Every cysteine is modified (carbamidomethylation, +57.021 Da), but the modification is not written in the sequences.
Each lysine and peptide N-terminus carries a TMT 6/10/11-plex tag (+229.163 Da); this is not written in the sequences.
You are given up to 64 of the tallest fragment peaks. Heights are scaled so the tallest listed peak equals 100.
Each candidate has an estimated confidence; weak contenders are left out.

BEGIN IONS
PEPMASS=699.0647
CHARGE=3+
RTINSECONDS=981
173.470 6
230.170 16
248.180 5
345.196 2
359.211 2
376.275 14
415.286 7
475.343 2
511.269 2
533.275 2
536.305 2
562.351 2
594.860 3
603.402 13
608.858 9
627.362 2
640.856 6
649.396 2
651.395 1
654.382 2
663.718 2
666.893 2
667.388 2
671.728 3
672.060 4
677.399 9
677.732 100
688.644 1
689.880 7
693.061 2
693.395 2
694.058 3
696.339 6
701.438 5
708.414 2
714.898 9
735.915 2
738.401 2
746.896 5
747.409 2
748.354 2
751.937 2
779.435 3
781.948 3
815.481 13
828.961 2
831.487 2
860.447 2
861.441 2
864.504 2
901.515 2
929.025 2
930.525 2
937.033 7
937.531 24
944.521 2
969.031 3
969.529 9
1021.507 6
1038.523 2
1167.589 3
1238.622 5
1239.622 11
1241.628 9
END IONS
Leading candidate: GM[Oxidation]VFNKEPDGAVK
Reliability: 99%
Formula: C85[13C]12H158N19[15N]3O26S | Share of listed intensity explained: 47% | Neutral mass: 2094.172 Da | Order not shown by the fragments: G1-M2, P8-D9, G10-A11
Marked peaks: [(376.275, "y1"), (475.343, "y2"), (603.402, "y4"), (815.481, "y6"), (944.521, "y7"), (651.395, "y8^2"), (708.414, "y9^2"), (781.948, "y10^2"), (831.487, "y11^2"), (640.856, "b7^2"), (746.896, "b9^2"), (677.732, "precursor-CH4SO^3"), (693.061, "precursor-H2O^3"), (693.395, "precursor-NH3^3"), (230.170, "cleaved tag")]

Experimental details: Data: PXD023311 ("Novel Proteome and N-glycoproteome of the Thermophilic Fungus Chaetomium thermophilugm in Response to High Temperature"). Sample species: Thermochaetoides thermophila. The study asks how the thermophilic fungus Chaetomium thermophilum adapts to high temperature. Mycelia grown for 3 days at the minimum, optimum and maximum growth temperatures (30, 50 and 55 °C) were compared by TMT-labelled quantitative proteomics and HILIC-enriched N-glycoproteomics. Sample conditions: strain: CGMCC 3.17990; material: mycelium; medium: CCM medium; time: 3 days growth; temperature: 30, 50 and 55 °C mixed in one TMT set; fraction: 10. Protein digestion was performed with trypsin. MS2 spectra: HCD, acquired on Q Exactive Plus.